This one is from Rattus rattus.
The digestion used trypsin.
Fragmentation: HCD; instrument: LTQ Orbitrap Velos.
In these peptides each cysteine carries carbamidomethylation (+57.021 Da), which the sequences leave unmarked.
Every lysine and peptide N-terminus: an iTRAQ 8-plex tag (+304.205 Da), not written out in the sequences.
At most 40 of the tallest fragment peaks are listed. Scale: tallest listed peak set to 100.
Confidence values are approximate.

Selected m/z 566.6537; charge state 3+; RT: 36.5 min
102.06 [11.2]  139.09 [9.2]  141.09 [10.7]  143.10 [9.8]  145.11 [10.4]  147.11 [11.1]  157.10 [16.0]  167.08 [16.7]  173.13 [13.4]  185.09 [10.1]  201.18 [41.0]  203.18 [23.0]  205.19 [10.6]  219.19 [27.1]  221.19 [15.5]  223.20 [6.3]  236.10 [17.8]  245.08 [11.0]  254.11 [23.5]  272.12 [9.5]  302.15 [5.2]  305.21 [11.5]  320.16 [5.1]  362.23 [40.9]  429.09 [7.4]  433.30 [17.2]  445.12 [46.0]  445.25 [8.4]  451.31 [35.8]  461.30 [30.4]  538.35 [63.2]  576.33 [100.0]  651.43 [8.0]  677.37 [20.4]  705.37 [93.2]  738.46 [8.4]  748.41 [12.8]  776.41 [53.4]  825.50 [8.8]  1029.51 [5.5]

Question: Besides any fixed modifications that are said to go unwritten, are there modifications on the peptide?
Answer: The answer is no.

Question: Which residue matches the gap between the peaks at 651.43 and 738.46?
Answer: The spacing of 87.03 matches serine (S), whose residue mass is 87.03.

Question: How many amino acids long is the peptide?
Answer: 11 residues in total.

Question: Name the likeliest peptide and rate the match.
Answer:
1. GVDEAPSSISK (prob. 99%)

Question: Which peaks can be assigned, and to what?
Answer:
- 451.31: y1
- 538.35: y2
- 651.43: y3
- 738.46: y4
- 825.50: y5
- 362.23: b1
- 461.30: b2
- 576.33: b3
- 705.37: b4
- 776.41: b5
- 1029.51: b8-H2O
- 433.30: a2
- 677.37: a4
- 748.41: a5
- 157.10: internal PS-CO
- 167.08: internal PS-H2O
- 185.09: internal PS
- 245.08: internal DE
- 254.11: internal PSS-H2O
- 272.12: internal PSS
- 102.06: imm E
- 305.21: intact tag

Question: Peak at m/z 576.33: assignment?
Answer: The annotation at m/z 576.33 is b3, which stands for the first 3 residues (GVD), charge 1+.

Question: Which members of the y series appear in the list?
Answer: y1, y2, y3, y4 and y5.

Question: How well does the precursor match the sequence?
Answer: Calc. m/z 566.6558, error -3.8 ppm.

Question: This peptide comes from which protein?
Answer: Snf2-related CREBBP activator protein (Srcap, A0A8I5ZYJ1, Rattus norvegicus), residues 2920 to 2930; number of other genes with the same peptide: 1.